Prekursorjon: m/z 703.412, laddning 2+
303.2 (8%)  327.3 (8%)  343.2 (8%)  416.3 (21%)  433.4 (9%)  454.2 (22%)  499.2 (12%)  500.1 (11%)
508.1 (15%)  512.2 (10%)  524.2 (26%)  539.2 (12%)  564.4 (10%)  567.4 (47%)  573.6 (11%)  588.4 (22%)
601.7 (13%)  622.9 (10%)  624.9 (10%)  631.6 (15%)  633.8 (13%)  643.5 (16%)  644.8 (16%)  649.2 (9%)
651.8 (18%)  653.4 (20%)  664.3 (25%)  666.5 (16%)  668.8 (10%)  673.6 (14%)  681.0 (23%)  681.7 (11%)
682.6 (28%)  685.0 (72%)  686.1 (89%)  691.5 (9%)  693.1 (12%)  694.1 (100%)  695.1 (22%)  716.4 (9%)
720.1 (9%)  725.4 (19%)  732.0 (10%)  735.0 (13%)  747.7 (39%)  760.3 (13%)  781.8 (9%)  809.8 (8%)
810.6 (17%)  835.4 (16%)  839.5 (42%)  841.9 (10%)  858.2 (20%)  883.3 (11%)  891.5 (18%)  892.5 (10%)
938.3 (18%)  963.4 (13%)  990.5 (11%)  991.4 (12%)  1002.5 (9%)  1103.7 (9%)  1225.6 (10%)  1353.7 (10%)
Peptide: [Gln->pyro-Glu]-QTLAGLNPIVIQR - 99%
Chemical formula: C63H108N18O18
Intensity explained: 29%
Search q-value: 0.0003
Organism: Ceratopteris richardii
Precursor neutral mass: 1404.809 Da
Order not fixed by the main ion series: Q1-G5, P8-I9, Q12-R13
Labelled peaks: 303.2 = y2 +QR | 416.3 = y3 +I | 725.4 = y6 +PIV | 839.5 = y7 +N | 454.2 = b5 | 567.4 = b6 +L | 891.5 = b9 +NPI | 990.5 = b10 +V | 1103.7 = b11 +I | 664.3 = b7-NH3 | 760.3 = b8-H2O | 694.1 = parent-H2O(2+) | 892.5 = b9+i

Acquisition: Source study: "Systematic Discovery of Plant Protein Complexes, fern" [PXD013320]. The biological source of the sample is Ceratopteris richardii. Conditions of this sample: run type: fraction series; material: frond extract; extract: native extract, size exclusion chromatography. Peptides were produced with trypsin as the protease. The data come from Orbitrap Fusion. Fragment masses are of low resolution, good to about 0.5 m/z.